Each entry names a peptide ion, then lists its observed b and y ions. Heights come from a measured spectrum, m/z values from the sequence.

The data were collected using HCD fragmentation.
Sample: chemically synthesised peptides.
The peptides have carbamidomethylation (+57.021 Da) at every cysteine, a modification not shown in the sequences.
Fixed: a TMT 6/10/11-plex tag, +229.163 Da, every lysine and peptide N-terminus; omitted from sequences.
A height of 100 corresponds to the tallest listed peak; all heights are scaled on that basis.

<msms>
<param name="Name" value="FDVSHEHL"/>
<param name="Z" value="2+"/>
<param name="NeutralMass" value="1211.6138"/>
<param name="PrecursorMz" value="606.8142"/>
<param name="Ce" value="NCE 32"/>
<mz>269.16 377.24 398.20 408.22 472.74 492.27 535.26 541.27 591.33 678.37 721.36 815.42 944.47</mz>
<relInt>100.0 3.0 14.0 15.0 40.0 30.0 7.0 85.0 14.0 28.0 4.0 37.0 89.0</relInt>
<ann>"y2+" "b1+" "y3+" "b5++" "b6++" "b2+" "y4+" "b7++" "b3+" "b4+" "y6+" "b5+" "b6+"</ann>
</msms>

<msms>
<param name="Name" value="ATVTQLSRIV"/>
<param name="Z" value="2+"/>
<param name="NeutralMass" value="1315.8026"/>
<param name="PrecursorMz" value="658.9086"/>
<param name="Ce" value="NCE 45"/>
<mz>118.09 231.17 301.21 358.23 387.27 402.26 474.30 501.32 543.83 587.39 600.37 602.37 715.45 730.43 816.49 843.51 915.56 930.55 1016.61</mz>
<relInt>4.0 25.0 74.0 16.0 13.0 92.0 14.0 100.0 25.0 12.0 4.0 79.0 9.0 98.0 23.0 19.0 15.0 17.0 24.0</relInt>
<ann>"y1+" "y2+" "b1+" "y6++" "y3+" "b2+" "y4+" "b3+" "b8++" "y5+" "b9++" "b4+" "y6+" "b5+" "y7+" "b6+" "y8+" "b7+" "y9+"</ann>
</msms>

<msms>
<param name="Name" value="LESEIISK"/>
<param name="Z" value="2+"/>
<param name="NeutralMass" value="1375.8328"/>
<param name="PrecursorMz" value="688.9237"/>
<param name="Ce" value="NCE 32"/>
<mz>343.25 376.28 463.31 472.30 559.33 576.39 688.37 801.46 818.52 905.55 914.54 1001.57 1034.59</mz>
<relInt>78.0 43.0 100.0 81.0 32.0 65.0 86.0 77.0 16.0 55.0 45.0 14.0 57.0</relInt>
<ann>"b1+" "y1+" "y2+" "b2+" "b3+" "y3+" "b4+" "b5+" "y5+" "y6+" "b6+" "b7+" "y7+"</ann>
</msms>

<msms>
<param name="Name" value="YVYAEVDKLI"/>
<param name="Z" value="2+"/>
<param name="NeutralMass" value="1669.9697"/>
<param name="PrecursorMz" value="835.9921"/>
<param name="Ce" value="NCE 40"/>
<mz>393.23 492.30 602.44 655.37 713.90 717.47 726.40 816.54 855.45 945.58 954.51 1016.62 1069.54 1179.68 1278.75</mz>
<relInt>100.0 62.0 48.0 32.0 16.0 15.0 26.0 11.0 35.0 9.0 13.0 7.0 24.0 7.0 4.0</relInt>
<ann>"b1+" "b2+" "y3+" "b3+" "b8++" "y4+" "b4+" "y5+" "b5+" "y6+" "b6+" "y7+" "b7+" "y8+" "y9+"</ann>
</msms>

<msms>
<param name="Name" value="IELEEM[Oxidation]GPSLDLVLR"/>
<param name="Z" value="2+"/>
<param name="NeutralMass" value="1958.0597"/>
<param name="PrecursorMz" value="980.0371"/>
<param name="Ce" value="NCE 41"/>
<mz>175.12 288.20 343.25 387.27 472.30 500.36 585.38 615.38 714.42 728.47 843.47 912.55 969.57 990.50 1047.52</mz>
<relInt>56.0 11.0 46.0 8.0 80.0 100.0 31.0 9.0 50.0 7.0 42.0 14.0 27.0 5.0 5.0</relInt>
<ann>"y1+" "y2+" "b1+" "y3+" "b2+" "y4+" "b3+" "y5+" "b4+" "y6+" "b5+" "y8+" "y9+" "b6+" "b7+"</ann>
</msms>

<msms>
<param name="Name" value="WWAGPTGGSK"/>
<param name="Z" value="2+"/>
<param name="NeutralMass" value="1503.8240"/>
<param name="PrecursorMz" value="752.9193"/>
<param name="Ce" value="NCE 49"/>
<mz>376.28 416.25 463.31 520.33 577.35 602.33 673.37 678.40 730.39 775.45 832.47 903.51</mz>
<relInt>22.0 100.0 13.0 11.0 24.0 29.0 11.0 7.0 6.0 10.0 10.0 6.0</relInt>
<ann>"y1+" "b1+" "y2+" "y3+" "y4+" "b2+" "b3+" "y5+" "b4+" "y6+" "y7+" "y8+"</ann>
</msms>

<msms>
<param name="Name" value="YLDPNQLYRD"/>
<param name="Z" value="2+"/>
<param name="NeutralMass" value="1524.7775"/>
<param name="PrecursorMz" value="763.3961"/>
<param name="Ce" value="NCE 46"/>
<mz>290.15 393.23 506.32 566.29 621.34 694.35 718.40 808.39 832.44 905.45 960.50</mz>
<relInt>5.0 39.0 18.0 4.0 100.0 3.0 5.0 2.0 13.0 61.0 4.0</relInt>
<ann>"y2+" "b1+" "b2+" "y4+" "b3+" "y5+" "b4+" "y6+" "b5+" "y7+" "b6+"</ann>
</msms>

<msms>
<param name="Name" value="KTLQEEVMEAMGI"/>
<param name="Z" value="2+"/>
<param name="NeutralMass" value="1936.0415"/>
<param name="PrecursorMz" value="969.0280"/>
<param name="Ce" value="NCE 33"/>
<mz>189.12 320.16 391.20 587.43 594.36 643.89 651.28 709.41 773.93 809.45 874.97 903.48 929.62 1058.66 1187.70 1286.77 1417.81 1546.86 1617.89</mz>
<relInt>3.0 4.0 1.0 3.0 30.0 50.0 1.0 36.0 100.0 98.0 10.0 13.0 2.0 2.0 6.0 6.0 3.0 3.0 2.0</relInt>
<ann>"y2+" "y3+" "y4+" "b1+" "b6++" "b7++" "y6+" "b8++" "b9++" "b10++" "b11++" "b12++" "b4+" "b5+" "b6+" "b7+" "b8+" "b9+" "b10+"</ann>
</msms>

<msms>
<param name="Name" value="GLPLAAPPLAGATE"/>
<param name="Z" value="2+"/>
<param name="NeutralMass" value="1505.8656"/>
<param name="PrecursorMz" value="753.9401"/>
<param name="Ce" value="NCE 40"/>
<mz>148.06 249.11 287.19 400.28 497.33 610.41 658.34 681.45 752.49 755.39 849.54</mz>
<relInt>10.0 21.0 13.0 62.0 6.0 43.0 3.0 87.0 100.0 12.0 2.0</relInt>
<ann>"y1+" "y2+" "b1+" "b2+" "b3+" "b4+" "y7+" "b5+" "b6+" "y8+" "b7+"</ann>
</msms>

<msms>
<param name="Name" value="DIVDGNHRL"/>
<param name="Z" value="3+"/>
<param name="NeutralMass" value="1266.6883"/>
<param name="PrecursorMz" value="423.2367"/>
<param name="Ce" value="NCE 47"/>
<mz>213.13 288.20 345.20 425.26 458.28 557.35 596.33 672.38</mz>
<relInt>2.0 6.0 100.0 4.0 18.0 2.0 3.0 1.0</relInt>
<ann>"y3++" "y2+" "b1+" "y3+" "b2+" "b3+" "y5+" "b4+"</ann>
</msms>

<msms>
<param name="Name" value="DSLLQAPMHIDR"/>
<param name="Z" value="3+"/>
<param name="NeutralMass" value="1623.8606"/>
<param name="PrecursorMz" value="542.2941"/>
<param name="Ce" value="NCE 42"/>
<mz>175.12 270.65 290.15 336.17 345.20 384.69 403.23 432.23 540.29 545.31 658.40 671.33 768.38 786.46 839.42 857.49 967.48</mz>
<relInt>40.0 18.0 6.0 4.0 10.0 6.0 14.0 44.0 22.0 100.0 41.0 13.0 32.0 15.0 8.0 4.0 2.0</relInt>
<ann>"y1+" "y4++" "y2+" "y5++" "b1+" "y6++" "y3+" "b2+" "y4+" "b3+" "b4+" "y5+" "y6+" "b5+" "y7+" "b6+" "y8+"</ann>
</msms>

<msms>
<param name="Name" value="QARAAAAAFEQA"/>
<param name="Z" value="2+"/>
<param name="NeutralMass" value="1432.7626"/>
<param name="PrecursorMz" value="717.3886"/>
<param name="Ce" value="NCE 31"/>
<mz>218.11 347.16 358.23 399.74 429.27 435.26 470.78 494.22 544.31 585.37 608.84 656.40 672.86 727.44 798.48 869.52 940.55 1076.55 1087.62 1216.66</mz>
<relInt>18.0 4.0 6.0 4.0 1.0 10.0 30.0 2.0 35.0 2.0 100.0 1.0 74.0 3.0 3.0 7.0 15.0 3.0 11.0 18.0</relInt>
<ann>"y2+" "y3+" "b1+" "b6++" "b2+" "b7++" "b8++" "y4+" "b9++" "b3+" "b10++" "b4+" "b11++" "b5+" "b6+" "b7+" "b8+" "y11+" "b9+" "b10+"</ann>
</msms>